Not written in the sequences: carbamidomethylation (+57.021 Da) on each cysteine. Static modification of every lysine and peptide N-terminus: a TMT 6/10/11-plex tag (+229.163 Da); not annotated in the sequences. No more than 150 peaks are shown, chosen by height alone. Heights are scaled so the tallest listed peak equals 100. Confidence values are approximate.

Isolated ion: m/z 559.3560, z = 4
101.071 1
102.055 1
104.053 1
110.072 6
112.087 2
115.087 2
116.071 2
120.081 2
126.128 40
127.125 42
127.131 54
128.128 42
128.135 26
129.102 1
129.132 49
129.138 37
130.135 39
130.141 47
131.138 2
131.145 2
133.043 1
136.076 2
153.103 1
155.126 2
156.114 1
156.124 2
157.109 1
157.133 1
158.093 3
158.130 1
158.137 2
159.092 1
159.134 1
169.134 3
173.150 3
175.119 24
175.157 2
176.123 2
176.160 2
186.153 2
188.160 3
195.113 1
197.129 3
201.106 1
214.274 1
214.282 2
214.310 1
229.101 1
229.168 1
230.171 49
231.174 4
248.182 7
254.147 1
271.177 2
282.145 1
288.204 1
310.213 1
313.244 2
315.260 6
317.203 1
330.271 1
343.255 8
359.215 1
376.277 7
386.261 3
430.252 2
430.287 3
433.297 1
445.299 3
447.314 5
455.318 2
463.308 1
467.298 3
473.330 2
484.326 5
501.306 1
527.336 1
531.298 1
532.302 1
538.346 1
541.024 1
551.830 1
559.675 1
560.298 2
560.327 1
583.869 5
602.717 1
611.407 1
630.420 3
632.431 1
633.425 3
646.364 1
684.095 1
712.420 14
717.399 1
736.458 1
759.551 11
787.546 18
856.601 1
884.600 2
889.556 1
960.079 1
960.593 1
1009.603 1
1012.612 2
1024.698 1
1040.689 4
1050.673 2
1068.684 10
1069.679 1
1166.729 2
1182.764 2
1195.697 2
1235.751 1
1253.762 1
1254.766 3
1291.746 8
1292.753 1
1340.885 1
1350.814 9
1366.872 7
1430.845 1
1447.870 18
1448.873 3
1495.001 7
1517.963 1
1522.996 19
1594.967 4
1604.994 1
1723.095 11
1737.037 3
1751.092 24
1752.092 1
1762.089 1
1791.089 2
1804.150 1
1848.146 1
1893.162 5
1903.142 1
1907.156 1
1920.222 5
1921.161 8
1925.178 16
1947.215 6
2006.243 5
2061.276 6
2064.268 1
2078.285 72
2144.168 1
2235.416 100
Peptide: ISKPPSPKPMPVIR
Confidence in the match: 99%
Chemical formula: C95[13C]12H183N22[15N]3O23S | Precursor error: -0.2 ppm | Intensity explained: 64% | Protein match: Tuftelin (TUFT1, Q9NNX1) | Location: 373-386 | Protein's organism: Homo sapiens | Measured neutral mass: 2233.395 Da | Order not fixed by the main ion series: P7-K8, P9-M10
Interpreted peaks: 175.119 (y(1)), 288.204 (y(2)), 484.326 (y(4)), 712.420 (y(6)), 1166.729 (y(8)), 583.869 (y(8)^2), 1253.762 (y(9)), 1350.814 (y(10)), 1447.870 (y(11)), 343.255 (b(1)), 430.287 (b(2)), 787.546 (b(3)), 884.600 (b(4)), 1068.684 (b(6)), 1522.996 (b(8)), 1751.092 (b(10)), 1848.146 (b(11)), 1947.215 (b(12)), 157.109 (y(1)-H2O), 158.093 (y(1)-NH3), 271.177 (y(2)-NH3), 467.298 (y(4)-NH3), 1235.751 (y(9)-H2O), 1430.845 (y(11)-NH3), 1050.673 (b(6)-H2O), 315.260 (a(1)), 759.551 (a(3)), 856.601 (a(4)), 1040.689 (a(6)), 1495.001 (a(8)), 1723.095 (a(10)), 282.145 (int(PPS)), 310.213 (int(PVI)), 736.458 (int(PPSPK)), 104.053 (immonium M), 112.087 (immonium R-NH3), 230.171 (tag ion), 126.128 (reporter ion), 127.125 (reporter ion), 127.131 (reporter ion), 128.128 (reporter ion), 128.135 (reporter ion), 129.132 (reporter ion), 129.138 (reporter ion), 130.135 (reporter ion), 130.141 (reporter ion), 131.138 (reporter ion), 131.145 (reporter ion), 176.123 (y(1) isotope), 231.174 (tag ion isotope), 1069.679 (b(6) isotope), 1448.873 (y(11) isotope), 1752.092 (b(10) isotope)

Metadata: This one is from Homo sapiens. Sample details: strain: iPSC line with NKX2-1 GFP and SFTPC tdTomato reporters; material: iPSC-derived alveolar epithelial type 2 cells; genotype: doxycycline-inducible KRAS G12D in AAVS1; extract: whole proteome; tmt mix: doxycycline vs vehicle. The digesting enzyme was trypsin. For these measurements the instrument was Q Exactive HF-X. Fragment peaks have been charge-reduced to 1+ wherever their charge could be determined.